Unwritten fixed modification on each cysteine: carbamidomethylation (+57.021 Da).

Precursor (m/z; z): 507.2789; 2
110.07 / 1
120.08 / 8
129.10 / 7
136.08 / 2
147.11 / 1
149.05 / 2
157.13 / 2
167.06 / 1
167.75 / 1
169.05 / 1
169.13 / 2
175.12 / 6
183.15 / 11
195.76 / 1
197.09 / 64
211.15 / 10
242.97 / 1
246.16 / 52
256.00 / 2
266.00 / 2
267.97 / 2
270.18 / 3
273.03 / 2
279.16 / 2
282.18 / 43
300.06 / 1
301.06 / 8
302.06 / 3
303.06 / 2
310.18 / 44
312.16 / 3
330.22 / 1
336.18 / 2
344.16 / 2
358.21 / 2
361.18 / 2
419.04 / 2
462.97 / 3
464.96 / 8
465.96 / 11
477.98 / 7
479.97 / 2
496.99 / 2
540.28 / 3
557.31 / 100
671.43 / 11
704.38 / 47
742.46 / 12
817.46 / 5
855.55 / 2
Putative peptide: (+42.01)-GPLFPVDAR, probability 0.99
Mods: acetylation on the N-terminus | Formula: C47H72N12O13 | Calculated mass: 1012.5342 Da | Bond coverage: 6 of 8
Fragment matches:
ion	m/z
imm(F)	120.08
y1	175.12
int PL-28	183.15
b2	197.09
int PL	211.15
y2	246.16
y5^2+	279.16
a3	282.18
b3	310.18
int PVD	312.16
y3-17	344.16
int PLF	358.21
y3	361.18
y5-17	540.28
y5	557.31
y6	704.38
y7	817.46

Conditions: Derived from Homo sapiens. Protease used: trypsin. The experiment used HCD for fragmentation.